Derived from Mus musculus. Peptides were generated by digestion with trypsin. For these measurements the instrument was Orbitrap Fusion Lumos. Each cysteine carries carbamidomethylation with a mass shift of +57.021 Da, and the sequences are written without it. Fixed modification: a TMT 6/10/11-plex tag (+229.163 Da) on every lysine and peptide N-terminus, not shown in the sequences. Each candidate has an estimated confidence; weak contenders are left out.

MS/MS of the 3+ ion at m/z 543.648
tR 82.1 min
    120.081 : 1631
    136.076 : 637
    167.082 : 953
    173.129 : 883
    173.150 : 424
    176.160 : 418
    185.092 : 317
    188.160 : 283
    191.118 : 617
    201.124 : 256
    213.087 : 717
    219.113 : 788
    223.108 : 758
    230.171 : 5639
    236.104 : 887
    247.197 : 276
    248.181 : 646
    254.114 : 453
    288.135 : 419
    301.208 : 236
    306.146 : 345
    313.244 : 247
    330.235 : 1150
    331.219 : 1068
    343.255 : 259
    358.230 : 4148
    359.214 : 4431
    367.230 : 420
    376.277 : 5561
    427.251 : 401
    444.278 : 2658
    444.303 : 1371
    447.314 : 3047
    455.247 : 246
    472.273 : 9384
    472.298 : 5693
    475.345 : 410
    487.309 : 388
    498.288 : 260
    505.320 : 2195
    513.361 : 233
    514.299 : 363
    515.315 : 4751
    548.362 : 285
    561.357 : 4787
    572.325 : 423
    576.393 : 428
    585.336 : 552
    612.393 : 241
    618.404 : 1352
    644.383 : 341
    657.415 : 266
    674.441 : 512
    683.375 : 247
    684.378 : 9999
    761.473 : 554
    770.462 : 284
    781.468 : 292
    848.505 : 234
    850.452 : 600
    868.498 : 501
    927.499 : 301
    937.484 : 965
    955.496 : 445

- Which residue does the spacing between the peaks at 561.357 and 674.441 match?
  Observed difference: 113.084. Matching residue: leucine or isoleucine (L/I). Residue mass: 113.084.

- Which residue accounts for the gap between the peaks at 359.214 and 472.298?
  The observed gap, 113.084, agrees with the residue mass of leucine or isoleucine (L/I), 113.084.

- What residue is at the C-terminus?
  Lysine, K.

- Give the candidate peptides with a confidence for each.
  EIPDPSSINAK
Conf.: 99%

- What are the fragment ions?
  376.277 (y(1)); 447.314 (y(2)); 561.357 (y(3)); 674.441 (y(4)); 761.473 (y(5)); 848.505 (y(6)); 359.214 (b(1)); 472.298 (b(2)); 684.378 (b(4)); 955.496 (b(7)); 657.415 (y(4)-NH3); 850.452 (b(6)-H2O); 937.484 (b(7)-H2O); 331.219 (a(1)); 444.303 (a(2)); 927.499 (a(7)); 167.082 (internal PS-H2O); 173.129 (internal SI-CO); 185.092 (internal PS); 201.124 (internal SI); 213.087 (internal PD); 230.171 (cleaved tag)

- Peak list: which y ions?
  y1, y2, y3, y4, y5 and y6.

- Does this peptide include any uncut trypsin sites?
  Zero missed sites.